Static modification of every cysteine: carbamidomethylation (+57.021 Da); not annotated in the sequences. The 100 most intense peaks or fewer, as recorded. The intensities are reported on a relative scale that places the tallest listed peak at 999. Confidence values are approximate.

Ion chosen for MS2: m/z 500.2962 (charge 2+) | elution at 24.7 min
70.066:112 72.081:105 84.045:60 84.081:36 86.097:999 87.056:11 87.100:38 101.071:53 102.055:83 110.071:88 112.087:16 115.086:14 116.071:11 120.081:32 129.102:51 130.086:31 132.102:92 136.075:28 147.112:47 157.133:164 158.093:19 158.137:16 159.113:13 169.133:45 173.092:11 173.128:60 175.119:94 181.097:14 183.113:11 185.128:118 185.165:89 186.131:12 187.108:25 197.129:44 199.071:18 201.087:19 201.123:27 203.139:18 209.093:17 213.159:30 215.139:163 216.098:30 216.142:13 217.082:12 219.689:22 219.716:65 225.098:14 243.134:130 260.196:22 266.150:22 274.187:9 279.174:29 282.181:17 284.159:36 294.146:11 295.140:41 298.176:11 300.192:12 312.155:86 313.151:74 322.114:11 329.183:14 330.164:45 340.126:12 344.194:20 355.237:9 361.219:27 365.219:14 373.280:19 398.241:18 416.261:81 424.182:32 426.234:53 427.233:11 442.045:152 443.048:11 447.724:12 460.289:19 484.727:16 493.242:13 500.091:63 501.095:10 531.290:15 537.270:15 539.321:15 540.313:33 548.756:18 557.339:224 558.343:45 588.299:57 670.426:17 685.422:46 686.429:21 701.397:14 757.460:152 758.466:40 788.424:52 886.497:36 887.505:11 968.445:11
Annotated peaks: 175.119 [y1]; 274.187 [y2]; 361.219 [y3]; 460.289 [y4]; 557.339 [y5]; 279.174 [y5++]; 670.426 [y6]; 757.460 [y7]; 886.497 [y8]; 243.134 [b2]; 330.164 [b3]; 158.093 [y1-NH3]; 344.194 [y3-NH3]; 312.155 [b3-H2O]; 215.139 [a2]; 159.113 [int. VS-CO]; 169.133 [int. PV-CO]; 173.128 [int. SL-CO]; 183.113 [int. SL-H2O]; 187.108 [int. VS]; 197.129 [int. PV]; 199.071 [int. ES-H2O]; 201.123 [int. SL]; 217.082 [int. ES]; 266.150 [int. PVS-H2O]; 284.159 [int. PVS]; 298.176 [int. SLP]; 70.066 [immonium P]; 72.081 [immonium V]; 84.045 [immonium E-H2O]; 86.097 [immonium L/I]; 102.055 [immonium E]; 112.087 [immonium R-NH3]; 87.100 [immonium L/I M+1]; 216.142 [a2 M+1]; 558.343 [y5 M+1]; 758.466 [y7 M+1]; 887.505 [y8 M+1]
Candidates, best first:
  LESLPVSVR - 99%
Chemical formula: C44H78N12O14
Calculated monoisotopic mass: 998.5760 Da
Matched intensity: 57%
Bond coverage: 8 of 8
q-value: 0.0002
Protein: 26S proteasome regulatory subunit RPN1, putative (PF3D7_0205900, O96153)
Protein positions: 891-899
Taxon: Plasmodium falciparum
Precursor neutral mass: 998.578 Da

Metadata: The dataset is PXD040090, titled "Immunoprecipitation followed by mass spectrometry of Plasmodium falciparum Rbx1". Sample species: Plasmodium falciparum 3D7. Parasite lysates (NP-40) immunoprecipitated with Myc-Trap beads; eluates stacked on SDS-PAGE, in-gel trypsin digestion; LC-MS/MS on Q Exactive HF with HCD fragmentation. The sample: genotype: episomal PfRbx1-myc expression; treatment: Myc-Trap immunoprecipitation; extract: anti-Myc immunoprecipitate eluate. Enzymatic digestion was performed using trypsin. Acquired on Q Exactive HF with HCD.